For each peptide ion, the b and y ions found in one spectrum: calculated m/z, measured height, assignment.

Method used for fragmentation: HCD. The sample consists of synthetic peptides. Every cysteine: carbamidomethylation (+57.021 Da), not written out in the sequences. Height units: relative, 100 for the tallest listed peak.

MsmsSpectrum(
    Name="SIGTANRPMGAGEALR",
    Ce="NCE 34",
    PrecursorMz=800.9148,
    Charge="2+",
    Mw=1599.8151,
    mz_values=[175.119, 201.123, 258.145, 359.193, 359.240, 529.282, 545.304, 616.341, 657.317, 673.363, 700.374, 700.857, 901.456, 928.467, 1242.590, 1313.627, 1426.711],
    intensity_values=[85, 18, 19, 7, 31, 7, 6, 6, 6, 8, 30, 9, 100, 10, 32, 22, 36],
    ann=["y1", "b2", "b3", "b4", "y3", "y10(2+)", "y5", "y6", "b14(2+)", "y7", "b7", "y14(2+)", "y9", "b9", "b13", "b14", "b15"]
)

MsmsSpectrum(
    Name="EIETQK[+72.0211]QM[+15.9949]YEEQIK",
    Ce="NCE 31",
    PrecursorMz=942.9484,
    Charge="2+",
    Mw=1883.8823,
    mz_values=[147.113, 243.134, 260.197, 372.177, 388.255, 473.224, 517.298, 601.283, 620.282, 642.811, 646.341, 706.840, 757.364, 809.404, 929.457, 956.439, 1084.498, 1284.614, 1412.673, 1513.720, 1625.700],
    intensity_values=[88, 93, 92, 55, 44, 36, 74, 13, 16, 6, 95, 11, 46, 100, 7, 94, 48, 95, 33, 39, 7],
    ann=["y1", "b2", "y2", "b3", "y3", "b4", "y4", "b5", "b9(2+)", "y9(2+)", "y5", "y10(2+)", "y11(2+)", "y6", "b7", "y7", "y8", "y9", "y10", "y11", "b12"]
)

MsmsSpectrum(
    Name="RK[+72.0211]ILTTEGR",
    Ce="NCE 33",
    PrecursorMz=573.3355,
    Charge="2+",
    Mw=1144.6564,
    mz_values=[175.119, 232.140, 342.724, 361.183, 462.231, 470.309, 563.278, 583.393, 676.362, 684.440, 785.488, 914.531, 971.552, 989.563],
    intensity_values=[36, 100, 2, 2, 4, 8, 7, 16, 13, 13, 16, 81, 22, 46],
    ann=["y1", "y2", "b5(2+)", "y3", "y4", "b3", "y5", "b4", "y6", "b5", "b6", "b7", "b8", "y8"]
)

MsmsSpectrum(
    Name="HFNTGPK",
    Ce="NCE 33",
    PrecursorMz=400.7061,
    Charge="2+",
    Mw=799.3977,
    mz_values=[147.113, 244.166, 279.127, 285.135, 327.653, 399.178, 557.247, 654.299, 663.346],
    intensity_values=[100, 7, 5, 16, 10, 29, 2, 23, 5],
    ann=["y1", "y2", "b5(2+)", "b2", "b6(2+)", "b3", "b5", "b6", "y6"]
)

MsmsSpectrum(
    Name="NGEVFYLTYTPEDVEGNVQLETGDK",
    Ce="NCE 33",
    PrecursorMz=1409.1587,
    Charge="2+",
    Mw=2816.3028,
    mz_values=[147.113, 172.072, 301.114, 400.183, 420.209, 662.336, 889.463, 1060.527, 1629.760, 1730.808],
    intensity_values=[20, 60, 73, 54, 33, 37, 39, 47, 100, 32],
    ann=["y1", "b2", "b3", "b4", "y4", "y6", "y8", "y10", "y15", "y16"]
)

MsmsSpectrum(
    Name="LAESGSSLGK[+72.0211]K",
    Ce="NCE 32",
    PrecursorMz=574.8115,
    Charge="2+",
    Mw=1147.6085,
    mz_values=[147.113, 185.128, 346.203, 347.229, 404.250, 418.230, 458.225, 482.751, 517.334, 604.366, 632.289, 691.398, 748.420, 802.394, 835.452, 964.495, 1002.510, 1035.532],
    intensity_values=[94, 100, 3, 13, 43, 5, 15, 2, 12, 28, 1, 8, 37, 2, 68, 77, 1, 28],
    ann=["y1", "b2", "y6(2+)", "y2", "y3", "y8(2+)", "b5", "y9(2+)", "y4", "y5", "b7", "y6", "y7", "b9", "y8", "y9", "b10", "y10"]
)

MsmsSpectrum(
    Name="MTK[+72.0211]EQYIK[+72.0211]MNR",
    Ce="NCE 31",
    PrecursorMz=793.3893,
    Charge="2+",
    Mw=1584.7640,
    mz_values=[175.119, 233.095, 289.162, 367.205, 420.202, 433.212, 562.254, 620.318, 690.313, 727.869, 733.403, 896.466, 1024.524, 1153.567, 1166.576, 1353.683, 1454.731],
    intensity_values=[81, 10, 30, 7, 58, 28, 22, 100, 4, 4, 50, 42, 59, 95, 7, 28, 12],
    ann=["y1", "b2", "y2", "y5(2+)", "y3", "b3", "b4", "y4", "b5", "y10(2+)", "y5", "y6", "y7", "y8", "b8", "y9", "y10"]
)

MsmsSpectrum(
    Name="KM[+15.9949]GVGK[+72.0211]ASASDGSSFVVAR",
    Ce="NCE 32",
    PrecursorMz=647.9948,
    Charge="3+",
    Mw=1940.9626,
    mz_values=[167.083, 175.119, 245.128, 246.156, 333.159, 345.224, 424.221, 432.228, 444.293, 503.255, 512.757, 548.275, 591.361, 678.393, 727.368, 760.402, 765.425, 822.447, 848.914, 884.433, 907.441, 937.474, 1024.506, 1095.543, 1182.575, 1351.616],
    intensity_values=[9, 100, 12, 27, 3, 33, 3, 1, 20, 3, 18, 11, 15, 34, 9, 4, 24, 92, 1, 3, 1, 66, 97, 4, 6, 3],
    ann=["b3(2+)", "y1", "b5(2+)", "y2", "b3", "y3", "b8(2+)", "b4", "y4", "b10(2+)", "y10(2+)", "y11(2+)", "y5", "y6", "y14(2+)", "b7", "y7", "y8", "b17(2+)", "b18(2+)", "y18(2+)", "y9", "y10", "y11", "y12", "b14"]
)

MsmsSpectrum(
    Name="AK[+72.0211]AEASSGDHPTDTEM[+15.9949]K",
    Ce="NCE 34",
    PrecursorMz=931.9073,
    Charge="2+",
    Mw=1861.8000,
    mz_values=[272.160, 343.198, 472.240, 774.363, 837.366, 1026.449, 1320.537],
    intensity_values=[100, 68, 28, 29, 36, 37, 46],
    ann=["b2", "b3", "b4", "b8", "y7", "b10", "y12"]
)

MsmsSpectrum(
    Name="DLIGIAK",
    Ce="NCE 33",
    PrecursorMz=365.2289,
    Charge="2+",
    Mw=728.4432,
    mz_values=[147.113, 218.150, 229.118, 331.234, 388.255, 501.340, 614.424],
    intensity_values=[78, 100, 13, 5, 35, 24, 1],
    ann=["y1", "y2", "b2", "y3", "y4", "y5", "y6"]
)

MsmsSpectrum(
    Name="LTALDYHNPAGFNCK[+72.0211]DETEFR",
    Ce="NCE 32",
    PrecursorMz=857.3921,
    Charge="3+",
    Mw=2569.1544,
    mz_values=[175.119, 215.139, 226.119, 286.176, 322.187, 399.260, 451.230, 464.730, 498.735, 513.256, 552.278, 650.820, 681.320, 787.856, 796.347, 814.409, 821.862, 878.883, 928.452, 996.463, 1009.949, 1060.473, 1096.542, 1153.564, 1198.529, 1270.537, 1300.632, 1414.675, 1474.627],
    intensity_values=[100, 51, 3, 15, 47, 3, 11, 5, 7, 15, 27, 1, 19, 3, 68, 9, 1, 1, 27, 51, 1, 1, 16, 12, 3, 5, 8, 5, 1],
    ann=["y1", "b2", "y3(2+)", "b3", "y2", "b4", "y3", "b8(2+)", "y7(2+)", "b9(2+)", "y4", "b12(2+)", "y5", "b14(2+)", "y6", "b7", "y13(2+)", "y14(2+)", "b8", "y7", "b17(2+)", "b18(2+)", "b10", "b11", "b20(2+)", "y9", "b12", "b13", "y11"]
)

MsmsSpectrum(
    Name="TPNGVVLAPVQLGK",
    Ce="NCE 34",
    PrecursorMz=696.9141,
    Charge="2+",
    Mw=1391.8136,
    mz_values=[147.113, 199.108, 204.134, 313.151, 317.218, 370.172, 445.277, 469.241, 568.309, 641.398, 646.390, 681.393, 712.435, 752.430, 825.519, 924.588, 948.551, 1023.656, 1080.678, 1194.720],
    intensity_values=[61, 29, 26, 5, 26, 33, 22, 32, 17, 100, 5, 5, 60, 19, 54, 86, 4, 11, 23, 16],
    ann=["y1", "b2", "y2", "b3", "y3", "b4", "y4", "b5", "b6", "y6", "y13(2+)", "b7", "y7", "b8", "y8", "y9", "b10", "y10", "y11", "y12"]
)